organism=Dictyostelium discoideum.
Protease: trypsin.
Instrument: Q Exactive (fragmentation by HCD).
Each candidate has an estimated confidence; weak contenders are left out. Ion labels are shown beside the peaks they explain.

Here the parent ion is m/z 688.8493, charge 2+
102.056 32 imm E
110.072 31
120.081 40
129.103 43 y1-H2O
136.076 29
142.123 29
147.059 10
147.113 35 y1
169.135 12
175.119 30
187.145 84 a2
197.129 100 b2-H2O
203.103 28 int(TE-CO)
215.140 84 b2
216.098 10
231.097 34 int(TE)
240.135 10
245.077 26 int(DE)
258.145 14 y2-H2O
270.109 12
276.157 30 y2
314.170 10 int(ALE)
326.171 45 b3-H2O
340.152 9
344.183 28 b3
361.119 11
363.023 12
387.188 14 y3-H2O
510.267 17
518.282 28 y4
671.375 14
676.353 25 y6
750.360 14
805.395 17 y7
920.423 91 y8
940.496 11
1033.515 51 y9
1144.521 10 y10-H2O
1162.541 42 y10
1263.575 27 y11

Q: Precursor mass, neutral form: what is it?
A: Multiplying (m/z − 1.00728) by 2 gives a neutral mass of 1375.684 Da.

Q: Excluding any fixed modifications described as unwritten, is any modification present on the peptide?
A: Nope.

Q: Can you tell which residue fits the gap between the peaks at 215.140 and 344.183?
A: The gap is 129.043, which matches glutamate (E), residue mass 129.043.

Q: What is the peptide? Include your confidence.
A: ITEIDESALEEK, almost certain, 99%

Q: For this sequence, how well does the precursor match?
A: With a calculated m/z of 688.8432, the error comes to +8.8 ppm.